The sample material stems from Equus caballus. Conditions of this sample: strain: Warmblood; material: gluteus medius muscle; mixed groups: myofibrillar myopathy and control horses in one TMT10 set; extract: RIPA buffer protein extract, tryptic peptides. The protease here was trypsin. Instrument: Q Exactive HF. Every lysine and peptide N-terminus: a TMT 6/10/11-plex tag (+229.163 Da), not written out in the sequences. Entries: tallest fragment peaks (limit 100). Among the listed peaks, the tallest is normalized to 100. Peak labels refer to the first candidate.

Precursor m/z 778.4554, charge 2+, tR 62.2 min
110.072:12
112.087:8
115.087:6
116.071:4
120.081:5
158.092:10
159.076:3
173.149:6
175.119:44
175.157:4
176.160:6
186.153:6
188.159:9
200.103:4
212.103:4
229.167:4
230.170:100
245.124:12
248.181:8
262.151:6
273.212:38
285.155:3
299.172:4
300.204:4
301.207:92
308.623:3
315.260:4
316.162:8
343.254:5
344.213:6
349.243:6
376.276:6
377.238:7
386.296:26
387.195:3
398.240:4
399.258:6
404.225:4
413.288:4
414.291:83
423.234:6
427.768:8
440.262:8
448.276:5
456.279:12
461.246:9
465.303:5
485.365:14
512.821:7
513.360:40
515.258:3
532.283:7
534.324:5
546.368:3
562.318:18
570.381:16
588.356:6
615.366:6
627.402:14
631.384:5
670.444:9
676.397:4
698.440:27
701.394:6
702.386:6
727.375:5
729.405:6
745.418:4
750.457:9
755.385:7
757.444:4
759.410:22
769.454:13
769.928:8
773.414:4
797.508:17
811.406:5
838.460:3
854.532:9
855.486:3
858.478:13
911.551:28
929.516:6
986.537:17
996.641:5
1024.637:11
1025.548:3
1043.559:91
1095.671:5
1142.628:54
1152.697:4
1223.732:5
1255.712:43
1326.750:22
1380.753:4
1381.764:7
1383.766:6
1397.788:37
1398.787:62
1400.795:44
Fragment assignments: 175.119 is y1 +R | 262.151 is y2 +S | 404.225 is y4 +AA | 461.246 is y5 +G | 532.283 is y6 +A | 702.386 is y8 +GL | 759.410 is y9 +G | 858.478 is y10 +V | 929.516 is y11 +A | 986.537 is y12 +G | 1043.559 is y13 +G | 1142.628 is y14 +V | 1255.712 is y15 +L | 301.207 is b1 +A | 414.291 is b2 +L | 513.360 is b3 +V | 570.381 is b4 +G | 627.402 is b5 +G | 698.440 is b6 +A | 797.508 is b7 +V | 854.532 is b8 +G | 911.551 is b9 +G | 1024.637 is b10 +L | 1095.671 is b11 +A | 1152.697 is b12 +G | 1223.732 is b13 +A | 158.092 is y1-NH3 | 245.124 is y2-NH3 | 316.162 is y3-NH3 | 387.195 is y4-NH3 | 515.258 is y6-NH3 | 1025.548 is y13-H2O | 273.212 is a1 | 386.296 is a2 | 485.365 is a3 | 670.444 is a6 | 996.641 is a10 | 769.454 is p-H2O++ | 159.076 is internal-AS | 200.103 is internal-AGA | 285.155 is internal-VGGA | 299.172 is internal-GGLA | 112.087 is Imm-R-NH3 | 230.170 is cleaved tag
Putative peptide: ALVGGAVGGLAGAASR
Confidence in the match: high, 99%
PTMs: only the fixed ones | Formula: C64[13C]4H119N20[15N]O20 | Calculated monoisotopic mass: 1554.9045 Da | Intensity explained: 67% | Backbone bonds with an ion: 15 of 15 | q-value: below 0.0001 | Taxon: Equus caballus | Order not fixed by the main ion series: none